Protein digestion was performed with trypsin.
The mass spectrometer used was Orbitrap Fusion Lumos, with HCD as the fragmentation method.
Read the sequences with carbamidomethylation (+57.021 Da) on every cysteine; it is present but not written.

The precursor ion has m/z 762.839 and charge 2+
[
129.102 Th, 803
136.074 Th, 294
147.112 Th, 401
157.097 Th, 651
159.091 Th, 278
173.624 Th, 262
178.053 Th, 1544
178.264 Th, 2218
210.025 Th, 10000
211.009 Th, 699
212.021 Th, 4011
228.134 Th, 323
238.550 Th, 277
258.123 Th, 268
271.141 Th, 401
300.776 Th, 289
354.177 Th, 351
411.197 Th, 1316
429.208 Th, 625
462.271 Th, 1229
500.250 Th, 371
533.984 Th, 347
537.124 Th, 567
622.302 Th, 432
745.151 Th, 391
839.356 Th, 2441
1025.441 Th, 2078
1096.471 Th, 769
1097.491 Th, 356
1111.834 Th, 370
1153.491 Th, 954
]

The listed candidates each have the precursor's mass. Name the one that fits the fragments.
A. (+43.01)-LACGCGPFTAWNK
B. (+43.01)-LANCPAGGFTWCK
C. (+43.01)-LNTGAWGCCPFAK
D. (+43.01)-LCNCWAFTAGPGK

Candidate C: (+43.01)-LNTGAWGCCPFAK. Looking at matched b and y ions, we get 3 for A, 3 for B, 11 for C and 2 for D.

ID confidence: strong
Assigned peaks: 129.102 a1+; 147.112 y1+; 157.097 b1+; 159.091 immonium W; 271.141 b2+; 354.177 b3-H2O+; 411.197 b4-H2O+; 429.208 b4+; 462.271 y4+; 500.250 b5+; 622.302 y5+; 839.356 y7+; 1025.441 y8+; 1096.471 y9+; 1153.491 y10+